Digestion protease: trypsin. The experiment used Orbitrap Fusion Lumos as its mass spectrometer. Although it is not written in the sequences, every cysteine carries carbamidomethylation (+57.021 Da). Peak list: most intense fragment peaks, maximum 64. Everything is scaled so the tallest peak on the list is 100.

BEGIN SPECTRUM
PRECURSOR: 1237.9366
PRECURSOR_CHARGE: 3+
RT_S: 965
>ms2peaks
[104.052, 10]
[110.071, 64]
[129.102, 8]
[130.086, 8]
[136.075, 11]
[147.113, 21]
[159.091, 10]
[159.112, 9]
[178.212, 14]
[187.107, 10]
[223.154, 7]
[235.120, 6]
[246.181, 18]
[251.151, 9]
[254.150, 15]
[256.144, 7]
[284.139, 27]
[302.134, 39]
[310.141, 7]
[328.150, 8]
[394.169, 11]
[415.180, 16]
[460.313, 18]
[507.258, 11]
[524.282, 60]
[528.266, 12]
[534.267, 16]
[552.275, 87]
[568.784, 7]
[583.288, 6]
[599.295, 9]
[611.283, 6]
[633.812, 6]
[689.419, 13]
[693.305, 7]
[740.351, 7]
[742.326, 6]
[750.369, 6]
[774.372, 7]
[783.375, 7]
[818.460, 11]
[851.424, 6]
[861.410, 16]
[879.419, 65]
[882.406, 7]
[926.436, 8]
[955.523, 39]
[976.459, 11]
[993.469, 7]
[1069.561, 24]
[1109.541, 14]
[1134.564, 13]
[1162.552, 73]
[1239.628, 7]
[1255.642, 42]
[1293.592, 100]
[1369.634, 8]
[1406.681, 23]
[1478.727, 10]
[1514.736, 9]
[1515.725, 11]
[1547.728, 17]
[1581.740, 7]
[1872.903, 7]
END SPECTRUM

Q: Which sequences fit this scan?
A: {"SVDLHPTEPWMLASLYNGSVCVWNHETQTLVK": "99%"}

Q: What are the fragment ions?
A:
imm M: 104.05
imm H: 110.07
y1-H2O: 129.10
y1-NH3: 130.09
imm Y: 136.08
y1: 147.11
imm W: 159.09
a2: 159.11
b2: 187.11
int LH-CO: 223.15
int HP: 235.12
y2: 246.18
int LH: 251.15
int PW-CO: 256.14
int PW: 284.14
b3: 302.13
int PTE-H2O: 310.14
int PTE: 328.15
int PWM: 415.18
y4: 460.31
a5: 524.28
int PWML: 528.27
b5-H2O: 534.27
b5: 552.28
int PTEPW: 611.28
y6: 689.42
int PTEPWM: 742.33
b7: 750.37
y7: 818.46
a8: 851.42
b8-H2O: 861.41
b8: 879.42
y8: 955.52
y9: 1069.56
y19-NH3++: 1109.54
b10: 1162.55
y10: 1255.64
b11: 1293.59
b12: 1406.68
y12: 1514.74